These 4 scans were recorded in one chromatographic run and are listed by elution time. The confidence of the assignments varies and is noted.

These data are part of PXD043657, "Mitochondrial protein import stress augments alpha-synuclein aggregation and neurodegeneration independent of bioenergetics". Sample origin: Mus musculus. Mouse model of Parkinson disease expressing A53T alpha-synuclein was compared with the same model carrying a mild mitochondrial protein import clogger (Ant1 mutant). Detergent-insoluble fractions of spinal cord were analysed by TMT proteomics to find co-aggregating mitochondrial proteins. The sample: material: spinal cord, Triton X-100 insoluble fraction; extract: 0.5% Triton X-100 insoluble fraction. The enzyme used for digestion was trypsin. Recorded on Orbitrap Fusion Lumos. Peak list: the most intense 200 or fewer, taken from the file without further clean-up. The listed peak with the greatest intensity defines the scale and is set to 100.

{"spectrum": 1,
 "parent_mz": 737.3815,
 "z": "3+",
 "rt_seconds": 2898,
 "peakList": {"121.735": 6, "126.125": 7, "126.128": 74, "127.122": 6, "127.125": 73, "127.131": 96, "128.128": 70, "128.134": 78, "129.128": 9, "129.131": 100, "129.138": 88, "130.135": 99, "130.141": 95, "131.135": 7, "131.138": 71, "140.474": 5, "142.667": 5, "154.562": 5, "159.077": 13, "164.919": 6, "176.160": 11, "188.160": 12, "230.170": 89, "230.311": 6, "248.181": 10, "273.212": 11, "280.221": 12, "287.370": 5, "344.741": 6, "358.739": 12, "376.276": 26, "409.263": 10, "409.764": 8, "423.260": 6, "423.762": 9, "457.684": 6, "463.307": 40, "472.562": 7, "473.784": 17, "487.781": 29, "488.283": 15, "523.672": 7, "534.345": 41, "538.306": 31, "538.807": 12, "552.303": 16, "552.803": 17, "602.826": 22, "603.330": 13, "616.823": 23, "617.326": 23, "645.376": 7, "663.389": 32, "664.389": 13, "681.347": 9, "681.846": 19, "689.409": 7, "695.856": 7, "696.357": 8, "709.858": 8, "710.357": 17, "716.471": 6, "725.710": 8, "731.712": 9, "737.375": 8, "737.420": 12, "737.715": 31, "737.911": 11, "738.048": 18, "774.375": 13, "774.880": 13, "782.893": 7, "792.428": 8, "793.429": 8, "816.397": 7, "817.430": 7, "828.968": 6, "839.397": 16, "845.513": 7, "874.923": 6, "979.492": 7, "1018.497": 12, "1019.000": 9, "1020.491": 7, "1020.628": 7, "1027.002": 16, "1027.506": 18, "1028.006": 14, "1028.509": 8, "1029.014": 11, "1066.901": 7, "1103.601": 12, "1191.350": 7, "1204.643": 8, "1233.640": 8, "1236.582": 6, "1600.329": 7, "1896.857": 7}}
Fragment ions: 126.125 -> reporter ion; 126.128 -> reporter ion; 127.122 -> reporter ion; 127.125 -> reporter ion; 127.131 -> reporter ion; 128.128 -> reporter ion; 128.134 -> reporter ion; 129.128 -> reporter ion; 129.131 -> reporter ion; 129.138 -> reporter ion; 130.135 -> reporter ion; 130.141 -> reporter ion; 131.135 -> reporter ion; 131.138 -> reporter ion; 230.170 -> intact tag; 358.739 -> b2++; 376.276 -> y1+; 423.260 -> b3++; 463.307 -> y2+; 487.781 -> b4++; 488.283 -> b4++ isotope; 534.345 -> y3+; 552.303 -> b5++; 552.803 -> b5++ isotope; 616.823 -> b6++; 617.326 -> b6++ isotope; 645.376 -> y4-H2O+; 663.389 -> y4+; 664.389 -> y4+ isotope; 709.858 -> b7++; 716.471 -> b2+; 731.712 -> precursor-NH3+++; 774.375 -> b8++; 774.880 -> b8++ isotope; 792.428 -> y5+; 845.513 -> b3+; 1103.601 -> b5+; 1236.582 -> y8+
Proposed sequence: (tmt)-K(tmt)EEEEEE(cam)EEASK(tmt) - 70%
Measured neutral mass: 2209.123 Da

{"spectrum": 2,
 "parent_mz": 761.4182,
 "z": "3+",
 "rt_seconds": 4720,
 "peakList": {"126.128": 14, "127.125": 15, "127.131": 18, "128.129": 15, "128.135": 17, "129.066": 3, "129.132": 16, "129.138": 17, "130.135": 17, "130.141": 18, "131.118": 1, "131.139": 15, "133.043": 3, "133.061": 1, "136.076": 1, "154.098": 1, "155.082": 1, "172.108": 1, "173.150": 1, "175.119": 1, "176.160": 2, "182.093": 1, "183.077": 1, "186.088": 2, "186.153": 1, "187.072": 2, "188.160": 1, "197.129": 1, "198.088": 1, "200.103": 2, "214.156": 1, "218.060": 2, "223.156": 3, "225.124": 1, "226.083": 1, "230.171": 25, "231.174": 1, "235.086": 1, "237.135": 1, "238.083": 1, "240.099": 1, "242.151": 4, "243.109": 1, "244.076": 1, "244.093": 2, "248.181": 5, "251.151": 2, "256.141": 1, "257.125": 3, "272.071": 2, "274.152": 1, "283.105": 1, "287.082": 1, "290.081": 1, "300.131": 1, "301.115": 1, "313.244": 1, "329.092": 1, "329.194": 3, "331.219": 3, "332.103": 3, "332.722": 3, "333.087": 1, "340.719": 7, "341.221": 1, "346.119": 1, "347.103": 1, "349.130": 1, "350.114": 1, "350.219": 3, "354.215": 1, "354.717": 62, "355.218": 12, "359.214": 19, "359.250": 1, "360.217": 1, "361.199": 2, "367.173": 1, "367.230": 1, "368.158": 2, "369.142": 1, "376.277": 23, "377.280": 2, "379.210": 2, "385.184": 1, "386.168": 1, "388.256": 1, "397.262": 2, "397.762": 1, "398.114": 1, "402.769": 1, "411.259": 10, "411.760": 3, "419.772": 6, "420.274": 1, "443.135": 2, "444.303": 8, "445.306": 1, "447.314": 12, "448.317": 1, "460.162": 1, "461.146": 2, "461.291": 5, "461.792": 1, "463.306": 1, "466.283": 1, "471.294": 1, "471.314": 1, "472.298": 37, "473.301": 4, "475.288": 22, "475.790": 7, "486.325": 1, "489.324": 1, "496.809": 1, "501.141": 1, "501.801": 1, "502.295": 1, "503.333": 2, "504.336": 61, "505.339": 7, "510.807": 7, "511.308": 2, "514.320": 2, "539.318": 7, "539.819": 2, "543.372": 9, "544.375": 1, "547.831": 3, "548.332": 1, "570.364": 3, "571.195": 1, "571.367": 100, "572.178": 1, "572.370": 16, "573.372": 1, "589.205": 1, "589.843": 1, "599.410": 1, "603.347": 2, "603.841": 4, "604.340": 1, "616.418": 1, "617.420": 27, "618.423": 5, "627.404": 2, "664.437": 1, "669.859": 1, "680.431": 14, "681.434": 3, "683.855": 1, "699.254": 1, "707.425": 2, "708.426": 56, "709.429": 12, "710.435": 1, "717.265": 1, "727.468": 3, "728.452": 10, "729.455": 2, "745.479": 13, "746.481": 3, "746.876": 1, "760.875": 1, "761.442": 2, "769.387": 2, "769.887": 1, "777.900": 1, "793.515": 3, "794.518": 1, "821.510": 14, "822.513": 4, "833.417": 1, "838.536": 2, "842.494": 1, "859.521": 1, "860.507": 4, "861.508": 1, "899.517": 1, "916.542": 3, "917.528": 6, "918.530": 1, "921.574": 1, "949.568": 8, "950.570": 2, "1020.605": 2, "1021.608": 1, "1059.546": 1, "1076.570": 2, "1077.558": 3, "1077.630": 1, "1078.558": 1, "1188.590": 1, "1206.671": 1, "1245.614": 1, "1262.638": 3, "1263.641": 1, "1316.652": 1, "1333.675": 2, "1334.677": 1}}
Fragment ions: 126.128 -> reporter ion; 127.125 -> reporter ion; 127.131 -> reporter ion; 128.129 -> reporter ion; 128.135 -> reporter ion; 129.066 -> int. AG; 129.132 -> reporter ion; 129.138 -> reporter ion; 130.135 -> reporter ion; 130.141 -> reporter ion; 131.139 -> reporter ion; 133.043 -> immonium C(cam); 172.108 -> int. QA-CO; 186.088 -> int. GQ; 200.103 -> int. QA; 214.156 -> int. IQ-CO; 218.060 -> int. C(cam)G; 223.156 -> int. HI-CO; 230.171 -> intact tag; 231.174 -> intact tag isotope; 237.135 -> int. VH; 242.151 -> int. IQ; 244.093 -> int. N(deam)Q; 251.151 -> int. HI; 257.125 -> int. QAG; 301.115 -> int. GN(deam)Q; 331.219 -> a1+; 333.087 -> int. C(cam)GN(deam); 346.119 -> int. GQC(cam); 350.219 -> int. IVH; 354.717 -> b4++; 355.218 -> b4++ isotope; 359.214 -> b1+; 359.250 -> y1-NH3+; 360.217 -> b1+ isotope; 376.277 -> y1+; 377.280 -> y1+ isotope; 379.210 -> int. HIQ; 385.184 -> int. QAGQ; 411.259 -> b5++; 411.760 -> b5++ isotope; 444.303 -> a2+; 445.306 -> a2+ isotope; 447.314 -> y2+; 448.317 -> y2+ isotope; 461.146 -> int. QC(cam)GN(deam); 463.306 -> int. IVHI; 466.283 -> b6-H2O++; 472.298 -> b2+; 473.301 -> b2+ isotope; 475.288 -> b6++; 475.790 -> b6++ isotope; 486.325 -> y3-H2O+; 501.801 -> b7-H2O++; 502.295 -> b7-NH3++; 504.336 -> y3+; 505.339 -> y3+ isotope; 510.807 -> b7++; 511.308 -> b7++ isotope; 539.318 -> b8++; 539.819 -> b8++ isotope; 543.372 -> a3+; 544.375 -> a3+ isotope; 571.367 -> b3+; 572.370 -> b3+ isotope; 573.372 -> b3+ 2nd isotope; 599.410 -> y4-H2O+; 603.347 -> b9++; 617.420 -> y4+; 618.423 -> y4+ isotope; 680.431 -> a4+; 681.434 -> a4+ isotope; 708.426 -> b4+; 709.429 -> b4+ isotope; 710.435 -> b4+ 2nd isotope; 728.452 -> y5-NH3+; 729.455 -> y5-NH3+ isotope; 745.479 -> y5+; 746.481 -> y5+ isotope; 769.387 -> b12++; 769.887 -> b12++ isotope; 793.515 -> a5+; 794.518 -> a5+ isotope; 821.510 -> b5+; 822.513 -> b5+ isotope; 833.417 -> b13++; 860.507 -> y6+; 861.508 -> y6+ isotope; 917.528 -> y7+; 918.530 -> y7+ isotope; 921.574 -> a6+; 949.568 -> b6+; 950.570 -> b6+ isotope; 1020.605 -> b7+; 1021.608 -> b7+ isotope; 1077.558 -> y8+; 1077.630 -> b8+; 1078.558 -> y8+ isotope; 1188.590 -> y9-NH3+; 1245.614 -> y10-NH3+; 1262.638 -> y10+; 1263.641 -> y10+ isotope; 1316.652 -> y11-NH3+; 1333.675 -> y11+; 1334.677 -> y11+ isotope
Proposed sequence: (tmt)-EIVHIQAGQC(cam)GN(deam)QIGAK(tmt) - 45%; or (tmt)-EIVHIQAGQ(deam)C(cam)GNQIGAK(tmt) - 25%; or (tmt)-EIVHLQAGQ(deam)C(cam)GNQIGAK(tmt) - 25%
Measured neutral mass: 2281.233 Da

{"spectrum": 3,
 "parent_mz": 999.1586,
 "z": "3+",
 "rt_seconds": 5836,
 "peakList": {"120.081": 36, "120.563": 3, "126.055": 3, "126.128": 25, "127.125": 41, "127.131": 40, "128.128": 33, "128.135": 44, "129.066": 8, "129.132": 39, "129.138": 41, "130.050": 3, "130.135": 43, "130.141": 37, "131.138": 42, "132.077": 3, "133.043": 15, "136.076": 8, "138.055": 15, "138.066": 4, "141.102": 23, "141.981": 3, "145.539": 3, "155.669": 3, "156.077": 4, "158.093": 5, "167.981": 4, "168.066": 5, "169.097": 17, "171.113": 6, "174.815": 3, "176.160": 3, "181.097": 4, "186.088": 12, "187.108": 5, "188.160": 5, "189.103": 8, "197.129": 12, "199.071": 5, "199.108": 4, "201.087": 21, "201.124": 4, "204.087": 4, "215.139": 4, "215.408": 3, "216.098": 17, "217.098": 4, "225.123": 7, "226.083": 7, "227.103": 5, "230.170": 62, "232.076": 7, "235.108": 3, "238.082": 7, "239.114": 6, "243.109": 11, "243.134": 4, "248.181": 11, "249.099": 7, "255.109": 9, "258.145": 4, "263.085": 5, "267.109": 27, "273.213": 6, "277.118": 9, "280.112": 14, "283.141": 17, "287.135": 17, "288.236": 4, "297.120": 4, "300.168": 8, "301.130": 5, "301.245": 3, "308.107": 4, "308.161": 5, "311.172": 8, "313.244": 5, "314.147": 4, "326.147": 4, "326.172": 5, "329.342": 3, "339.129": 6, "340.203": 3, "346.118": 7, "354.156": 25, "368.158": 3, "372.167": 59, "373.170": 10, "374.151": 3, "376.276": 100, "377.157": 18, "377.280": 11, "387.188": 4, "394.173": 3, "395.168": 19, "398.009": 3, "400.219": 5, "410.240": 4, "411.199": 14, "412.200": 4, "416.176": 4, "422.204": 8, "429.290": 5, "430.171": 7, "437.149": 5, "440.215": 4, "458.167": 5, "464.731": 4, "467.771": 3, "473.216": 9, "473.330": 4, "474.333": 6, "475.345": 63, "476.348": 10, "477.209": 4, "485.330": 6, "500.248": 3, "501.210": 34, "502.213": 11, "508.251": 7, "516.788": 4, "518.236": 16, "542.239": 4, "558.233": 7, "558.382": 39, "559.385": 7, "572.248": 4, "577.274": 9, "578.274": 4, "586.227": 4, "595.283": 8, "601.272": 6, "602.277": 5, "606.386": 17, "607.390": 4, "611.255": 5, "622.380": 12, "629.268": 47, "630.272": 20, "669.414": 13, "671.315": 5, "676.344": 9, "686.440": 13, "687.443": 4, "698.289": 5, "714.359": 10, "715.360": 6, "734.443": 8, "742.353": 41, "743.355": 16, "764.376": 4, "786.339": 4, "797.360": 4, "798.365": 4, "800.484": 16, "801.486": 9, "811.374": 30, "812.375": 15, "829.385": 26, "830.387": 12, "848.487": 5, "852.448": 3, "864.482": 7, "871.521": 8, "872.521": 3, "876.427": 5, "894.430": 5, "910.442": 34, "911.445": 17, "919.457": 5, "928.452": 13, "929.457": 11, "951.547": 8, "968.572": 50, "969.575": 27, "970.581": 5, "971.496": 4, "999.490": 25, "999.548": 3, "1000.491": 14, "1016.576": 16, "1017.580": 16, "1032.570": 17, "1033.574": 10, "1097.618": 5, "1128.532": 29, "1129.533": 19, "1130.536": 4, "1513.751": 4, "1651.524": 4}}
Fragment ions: 120.081 -> immonium F; 126.128 -> reporter ion; 127.125 -> reporter ion; 127.131 -> reporter ion; 128.128 -> reporter ion; 128.135 -> reporter ion; 129.132 -> reporter ion; 129.138 -> reporter ion; 130.135 -> reporter ion; 130.141 -> reporter ion; 131.138 -> reporter ion; 133.043 -> immonium C(cam); 136.076 -> immonium Y; 158.093 -> int. NA-CO; 169.097 -> int. SV-H2O; 171.113 -> int. VA; 186.088 -> int. NA; 187.108 -> int. SV; 197.129 -> int. IT-H2O; 201.087 -> int. AE; 201.124 -> int. LS; 215.139 -> int. IT; 216.098 -> int. TN; 217.098 -> b2-H2O+; 225.123 -> int. EI-H2O; 230.170 -> intact tag; 232.076 -> int. AC(cam); 235.108 -> b2+; 239.114 -> int. HE-CO; 243.109 -> int. NQ; 243.134 -> int. EI; 249.099 -> int. HE-H2O; 258.145 -> int. SVA; 267.109 -> int. HE; 277.118 -> int. FE; 280.112 -> int. C(cam)F-CO; 287.135 -> int. TNA; 301.130 -> int. YH; 308.107 -> int. C(cam)F; 314.147 -> int. ANQ; 346.118 -> int. NAC(cam); 354.156 -> b3-H2O+; 372.167 -> b3+; 373.170 -> b3+ isotope; 374.151 -> int. NQM; 376.276 -> y1+; 377.157 -> int. HEQ-H2O; 377.280 -> y1+ isotope; 387.188 -> int. SVAE; 395.168 -> int. HEQ; 400.219 -> int. ITNA; 430.171 -> int. YHE; 437.149 -> int. C(cam)FE; 464.731 -> b8++; 473.216 -> a4+; 475.345 -> y2+; 476.348 -> y2+ isotope; 500.248 -> b9++; 501.210 -> b4+; 502.213 -> b4+ isotope; 508.251 -> int. HEQL; 516.788 -> y7++; 558.233 -> int. YHEQ; 601.272 -> a5+; 606.386 -> y3+; 607.390 -> y3+ isotope; 611.255 -> b5-H2O+; 629.268 -> b5+; 630.272 -> b5+ isotope; 714.359 -> a6+; 715.360 -> a6+ isotope; 734.443 -> y4+; 742.353 -> b6+; 743.355 -> b6+ isotope; 764.376 -> b14++; 811.374 -> b7-H2O+; 812.375 -> b7-H2O+ isotope; 829.385 -> b7+; 830.387 -> b7+ isotope; 848.487 -> y5+; 910.442 -> b8-H2O+; 911.445 -> b8-H2O+ isotope; 928.452 -> b8+; 929.457 -> b8+ isotope; 1032.570 -> y7+; 1033.574 -> y7+ isotope; 1128.532 -> b10+; 1129.533 -> b10+ isotope; 1130.536 -> b10+ 2nd isotope
Proposed sequence: AYHEQLSVAEITNAC(cam)FEP(ox)ANQMVK(tmt) - 95%
Theoretical neutral mass: 2994.4418 Da
Bond coverage: 16 of 23
Measured neutral mass: 2994.454 Da

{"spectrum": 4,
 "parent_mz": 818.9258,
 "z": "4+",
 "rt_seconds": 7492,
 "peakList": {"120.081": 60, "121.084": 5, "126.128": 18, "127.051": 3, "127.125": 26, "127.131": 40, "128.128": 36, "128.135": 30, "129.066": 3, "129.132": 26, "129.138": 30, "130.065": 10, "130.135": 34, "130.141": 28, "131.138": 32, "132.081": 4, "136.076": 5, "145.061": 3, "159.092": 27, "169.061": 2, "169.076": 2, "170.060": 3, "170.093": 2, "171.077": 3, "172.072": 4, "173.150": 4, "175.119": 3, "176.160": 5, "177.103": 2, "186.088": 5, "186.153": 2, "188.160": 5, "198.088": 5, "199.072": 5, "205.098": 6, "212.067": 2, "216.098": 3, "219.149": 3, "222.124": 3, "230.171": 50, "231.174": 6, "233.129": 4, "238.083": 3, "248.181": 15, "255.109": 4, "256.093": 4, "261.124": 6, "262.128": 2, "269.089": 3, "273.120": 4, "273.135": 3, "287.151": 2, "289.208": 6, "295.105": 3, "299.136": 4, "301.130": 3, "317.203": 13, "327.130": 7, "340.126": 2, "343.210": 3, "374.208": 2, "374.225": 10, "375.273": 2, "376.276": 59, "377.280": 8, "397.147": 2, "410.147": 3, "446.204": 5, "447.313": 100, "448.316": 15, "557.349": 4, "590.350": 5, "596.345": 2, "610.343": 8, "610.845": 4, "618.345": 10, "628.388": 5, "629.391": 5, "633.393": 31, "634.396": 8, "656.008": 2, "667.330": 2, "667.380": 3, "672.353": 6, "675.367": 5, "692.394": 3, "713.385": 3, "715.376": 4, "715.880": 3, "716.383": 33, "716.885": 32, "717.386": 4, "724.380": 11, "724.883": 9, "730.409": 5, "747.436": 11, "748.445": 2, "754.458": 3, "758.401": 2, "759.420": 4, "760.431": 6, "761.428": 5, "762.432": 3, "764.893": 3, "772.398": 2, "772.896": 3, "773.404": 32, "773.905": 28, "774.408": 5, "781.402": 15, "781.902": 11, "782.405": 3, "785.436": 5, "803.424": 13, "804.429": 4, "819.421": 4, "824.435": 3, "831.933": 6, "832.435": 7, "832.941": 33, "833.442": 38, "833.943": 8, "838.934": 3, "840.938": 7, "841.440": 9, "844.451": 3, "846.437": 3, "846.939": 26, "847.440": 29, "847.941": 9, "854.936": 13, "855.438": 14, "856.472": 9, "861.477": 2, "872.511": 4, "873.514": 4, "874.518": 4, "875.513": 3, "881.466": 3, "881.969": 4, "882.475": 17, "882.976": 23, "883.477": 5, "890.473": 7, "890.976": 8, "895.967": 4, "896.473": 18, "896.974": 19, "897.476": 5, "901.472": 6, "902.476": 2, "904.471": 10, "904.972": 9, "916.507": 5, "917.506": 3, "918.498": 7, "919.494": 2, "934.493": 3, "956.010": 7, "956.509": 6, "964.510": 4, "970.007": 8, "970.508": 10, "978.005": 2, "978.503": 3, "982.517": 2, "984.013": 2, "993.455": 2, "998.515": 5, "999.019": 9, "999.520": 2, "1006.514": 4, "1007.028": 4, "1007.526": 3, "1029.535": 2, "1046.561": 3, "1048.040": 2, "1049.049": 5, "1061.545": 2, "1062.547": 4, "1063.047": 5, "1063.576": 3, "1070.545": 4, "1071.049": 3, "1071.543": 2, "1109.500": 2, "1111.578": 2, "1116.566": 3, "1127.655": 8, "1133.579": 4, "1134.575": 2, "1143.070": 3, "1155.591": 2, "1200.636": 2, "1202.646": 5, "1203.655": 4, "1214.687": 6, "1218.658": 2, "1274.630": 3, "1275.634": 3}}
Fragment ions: 120.081 -> immonium F; 121.084 -> immonium F isotope; 126.128 -> reporter ion; 127.051 -> int. SG-H2O; 127.125 -> reporter ion; 127.131 -> reporter ion; 128.128 -> reporter ion; 128.135 -> reporter ion; 129.066 -> int. GA; 129.132 -> reporter ion; 129.138 -> reporter ion; 130.135 -> reporter ion; 130.141 -> reporter ion; 131.138 -> reporter ion; 145.061 -> int. SG; 159.092 -> immonium W; 172.072 -> int. GN; 177.103 -> int. FG-CO; 186.088 -> int. GQ; 198.088 -> int. QS-H2O; 205.098 -> int. FG; 216.098 -> int. QS; 230.171 -> intact tag; 231.174 -> intact tag isotope; 255.109 -> int. GQS-H2O; 273.120 -> int. GQS; 273.135 -> int. NW-CO; 289.208 -> a1+; 301.130 -> int. NW; 317.203 -> b1+; 374.225 -> b2+; 376.276 -> y1+; 377.280 -> y1+ isotope; 447.313 -> y2+; 448.316 -> y2+ isotope; 590.350 -> a4+; 610.343 -> b9++; 610.845 -> b9++ isotope; 618.345 -> b4+; 633.393 -> y3+; 634.396 -> y3+ isotope; 675.367 -> b5+; 715.376 -> b11-H2O++; 715.880 -> b11-H2O++ isotope; 724.380 -> b11++; 724.883 -> b11++ isotope; 730.409 -> y4-NH3+; 747.436 -> y4+; 748.445 -> y4+ isotope; 772.398 -> b12-H2O++; 772.896 -> b12-NH3++; 781.402 -> b12++; 781.902 -> b12++ isotope; 782.405 -> b12++ 2nd isotope; 803.424 -> b6+; 804.429 -> b6+ isotope; 844.451 -> y5-NH3+; 854.936 -> b13++; 855.438 -> b13++ isotope; 861.477 -> y5+; 901.472 -> y6-NH3+; 902.476 -> y6-NH3+ isotope; 904.471 -> b14++; 904.972 -> b14++ isotope; 916.507 -> b7+; 917.506 -> b7+ isotope; 918.498 -> y6+; 919.494 -> y6+ isotope; 978.005 -> b15++; 978.503 -> b15++ isotope; 1006.514 -> b16++; 1029.535 -> y8-NH3+; 1046.561 -> y8+; 1061.545 -> b17-H2O++; 1063.576 -> b8+; 1070.545 -> b17++; 1071.049 -> b17++ isotope; 1071.543 -> b17++ 2nd isotope; 1116.566 -> y9-NH3+; 1202.646 -> b9-NH3+; 1203.655 -> b9-NH3+ isotope
Proposed sequence: (tmt)-SGPFGQIFRP(ox)DNFVFGQSGAGNNWAK(tmt) - 30%
Measured neutral mass: 3271.674 Da